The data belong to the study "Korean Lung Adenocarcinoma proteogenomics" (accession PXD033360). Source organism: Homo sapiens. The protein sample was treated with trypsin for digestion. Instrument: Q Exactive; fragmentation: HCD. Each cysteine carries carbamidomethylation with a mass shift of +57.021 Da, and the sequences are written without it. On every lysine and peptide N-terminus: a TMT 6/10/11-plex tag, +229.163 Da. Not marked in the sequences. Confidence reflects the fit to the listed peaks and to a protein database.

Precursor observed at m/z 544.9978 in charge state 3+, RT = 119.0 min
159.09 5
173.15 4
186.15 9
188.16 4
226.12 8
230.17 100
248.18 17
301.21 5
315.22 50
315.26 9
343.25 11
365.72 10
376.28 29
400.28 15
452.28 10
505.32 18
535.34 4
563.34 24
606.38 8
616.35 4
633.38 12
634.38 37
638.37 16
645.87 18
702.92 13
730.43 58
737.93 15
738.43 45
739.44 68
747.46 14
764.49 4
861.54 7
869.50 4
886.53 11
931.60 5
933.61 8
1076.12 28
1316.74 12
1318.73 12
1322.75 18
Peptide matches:
1) LGYALRPQEK 0.99
Elemental formula: C69[13C]8H127N17[15N]2O19 | Calculated mass: 1631.9765 Da | Matched intensity: 53% | Backbone bonds with an ion: 9 of 9 | From protein: L-amino-acid oxidase (IL4I1, Q96RQ9) | Residues: 166-175 | Taxon: Homo sapiens | Measured neutral mass: 1631.972 Da | Residues the ladder does not order: none
Peak assignments: 230.17: cleaved tag | 730.43: y4 | 634.38: b4 | 376.28: y1 | 563.34: b3 | 645.87: y9^2+ | 505.32: y2 | 400.28: b2 | 747.46: b5 | 633.38: y3 | 886.53: y5 | 343.25: b1 | 365.72: y4^2+ | 452.28: b6^2+ | 315.26: a1 | 606.38: a4 | 869.50: y5-NH3 | 616.35: y3-NH3 | 535.34: a3